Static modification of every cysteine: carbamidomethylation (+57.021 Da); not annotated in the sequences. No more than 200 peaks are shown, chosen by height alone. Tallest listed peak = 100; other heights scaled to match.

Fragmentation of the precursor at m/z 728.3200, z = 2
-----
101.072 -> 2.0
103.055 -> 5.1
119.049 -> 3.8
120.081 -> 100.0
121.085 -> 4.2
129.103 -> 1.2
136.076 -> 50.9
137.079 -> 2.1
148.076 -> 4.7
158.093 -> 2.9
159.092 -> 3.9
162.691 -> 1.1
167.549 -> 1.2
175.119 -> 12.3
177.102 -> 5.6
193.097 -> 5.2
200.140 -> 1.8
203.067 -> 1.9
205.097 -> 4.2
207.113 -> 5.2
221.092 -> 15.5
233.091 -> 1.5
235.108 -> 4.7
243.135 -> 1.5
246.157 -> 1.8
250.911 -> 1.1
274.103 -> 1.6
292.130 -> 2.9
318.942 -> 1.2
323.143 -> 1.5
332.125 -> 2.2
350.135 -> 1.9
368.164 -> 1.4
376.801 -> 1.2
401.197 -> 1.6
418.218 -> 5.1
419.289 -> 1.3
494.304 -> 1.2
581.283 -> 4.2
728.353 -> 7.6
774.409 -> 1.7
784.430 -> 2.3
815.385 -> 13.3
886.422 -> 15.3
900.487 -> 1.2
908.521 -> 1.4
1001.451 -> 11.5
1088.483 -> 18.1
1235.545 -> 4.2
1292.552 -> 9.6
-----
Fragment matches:
175.12: y1
418.22: y3
581.28: y4
815.39: y6
886.42: y7
1001.45: y8
1088.48: y9
1235.55: y10
1292.55: y11
221.09: b2
368.16: b3
158.09: y1-NH3
401.20: y3-NH3
193.10: a2
177.10: int. GF-CO
203.07: int. SD
205.10: int. GF
207.11: int. FS-CO
235.11: int. FS
274.10: int. SDA
292.13: int. GFS
332.13: int. FSD-H2O
350.14: int. FSD
120.08: imm(F)
136.08: imm(Y)
159.09: imm(W)
121.09: imm(F) 13C
137.08: imm(Y) 13C
Candidate sequences:
1. YGFSDASFYGWR: 99%
Monoisotopic mass: 1454.6255 Da | Precursor mass error: -0.0 ppm | Backbone bonds with an ion: 9 of 11 | Measured neutral mass: 1454.625 Da | Residues whose order the peaks leave open: S7-F8, G10-W11

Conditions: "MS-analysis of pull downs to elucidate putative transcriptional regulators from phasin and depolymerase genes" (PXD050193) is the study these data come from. organism=Cupriavidus necator H16. Conditions of this sample: strain: Re2058/pCB113 (derived from H16); material: promoter pull-down eluate from crude protein extract; medium: mineral salts medium with canola oil and urea; treatment: promoter DNA pull-down. Enzyme used for proteolysis: trypsin. Run on Q Exactive HF. Peaks come from MaxQuant's processed lists, in which most multiply charged fragments are given as 1+.